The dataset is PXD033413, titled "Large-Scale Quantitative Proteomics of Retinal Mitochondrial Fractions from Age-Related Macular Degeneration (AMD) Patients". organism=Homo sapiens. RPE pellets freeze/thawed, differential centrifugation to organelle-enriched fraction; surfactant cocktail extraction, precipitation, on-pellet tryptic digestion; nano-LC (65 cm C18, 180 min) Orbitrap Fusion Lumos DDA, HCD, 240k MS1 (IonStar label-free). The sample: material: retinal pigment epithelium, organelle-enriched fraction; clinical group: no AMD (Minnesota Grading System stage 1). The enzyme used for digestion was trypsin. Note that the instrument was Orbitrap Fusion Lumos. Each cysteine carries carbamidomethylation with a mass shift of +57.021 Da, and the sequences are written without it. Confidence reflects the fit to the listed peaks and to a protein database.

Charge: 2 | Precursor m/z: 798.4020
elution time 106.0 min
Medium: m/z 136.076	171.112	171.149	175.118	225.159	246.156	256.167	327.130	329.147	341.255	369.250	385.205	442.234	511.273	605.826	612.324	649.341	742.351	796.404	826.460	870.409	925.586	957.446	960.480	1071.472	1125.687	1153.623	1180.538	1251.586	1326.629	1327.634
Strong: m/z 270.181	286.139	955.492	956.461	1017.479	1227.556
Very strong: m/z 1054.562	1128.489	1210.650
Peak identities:
ion	m/z
y1	175.118
y6	649.341
y7	796.404
y9	1071.472
y10	1128.489
y11	1227.556
y12	1326.629
b2	171.112
b3	270.181
b4	369.250
a4	341.255
internal GVV	256.167
y12 iso1	1327.634
Ranked matches:
- IGVVVGN[+0.9840]CFGFVGNR (98%)
Modified residues: deamidation on N7
Elemental formula: C71H110N20O20S
Monoisotopic mass: 1594.7926 Da
Error: -2.0 ppm
Share of listed intensity explained: 38%
Backbone bonds with an ion: 8 of 14
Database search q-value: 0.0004
From protein: Peroxisomal bifunctional enzyme (EHHADH, Q08426)
Protein's organism: Homo sapiens
Neutral mass: 1594.789 Da